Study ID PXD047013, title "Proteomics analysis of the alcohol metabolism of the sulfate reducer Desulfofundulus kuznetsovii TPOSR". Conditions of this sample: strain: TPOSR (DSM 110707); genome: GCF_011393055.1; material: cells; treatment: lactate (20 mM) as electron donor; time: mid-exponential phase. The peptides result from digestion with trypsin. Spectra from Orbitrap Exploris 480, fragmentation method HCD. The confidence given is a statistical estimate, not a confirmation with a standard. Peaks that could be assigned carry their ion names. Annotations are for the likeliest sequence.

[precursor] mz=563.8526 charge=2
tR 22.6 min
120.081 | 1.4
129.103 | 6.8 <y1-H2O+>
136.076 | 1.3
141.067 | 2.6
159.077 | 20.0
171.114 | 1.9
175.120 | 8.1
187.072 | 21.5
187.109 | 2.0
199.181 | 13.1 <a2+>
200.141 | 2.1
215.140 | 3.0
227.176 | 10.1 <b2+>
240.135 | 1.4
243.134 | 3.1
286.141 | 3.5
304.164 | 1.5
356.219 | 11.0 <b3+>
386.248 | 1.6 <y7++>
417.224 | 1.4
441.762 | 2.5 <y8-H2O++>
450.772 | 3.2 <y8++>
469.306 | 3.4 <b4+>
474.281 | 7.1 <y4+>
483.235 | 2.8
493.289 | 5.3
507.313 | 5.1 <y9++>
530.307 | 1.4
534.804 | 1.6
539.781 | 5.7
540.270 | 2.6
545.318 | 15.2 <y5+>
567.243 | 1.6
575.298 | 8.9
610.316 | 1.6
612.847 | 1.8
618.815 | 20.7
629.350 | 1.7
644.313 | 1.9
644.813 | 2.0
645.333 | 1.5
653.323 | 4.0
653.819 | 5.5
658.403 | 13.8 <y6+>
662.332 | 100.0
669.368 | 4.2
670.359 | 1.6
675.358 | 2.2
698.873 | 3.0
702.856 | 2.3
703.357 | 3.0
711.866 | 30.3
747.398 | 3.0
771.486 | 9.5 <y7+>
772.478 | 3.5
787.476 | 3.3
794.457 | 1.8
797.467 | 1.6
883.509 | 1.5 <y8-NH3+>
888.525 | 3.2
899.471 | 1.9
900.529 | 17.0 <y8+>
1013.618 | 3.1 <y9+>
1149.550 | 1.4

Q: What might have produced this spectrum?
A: ILELLAGNRK
Match confidence: 99%

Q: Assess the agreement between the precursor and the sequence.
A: The calculated m/z equals 563.8508; accordingly, the error equals +3.2 ppm.

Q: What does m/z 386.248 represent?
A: The signal at m/z 386.248 is annotated y7++: the last 7 residues (LLAGNRK), charge 2+.

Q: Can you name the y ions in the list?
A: y4, y5, y6, y7, y8 and y9.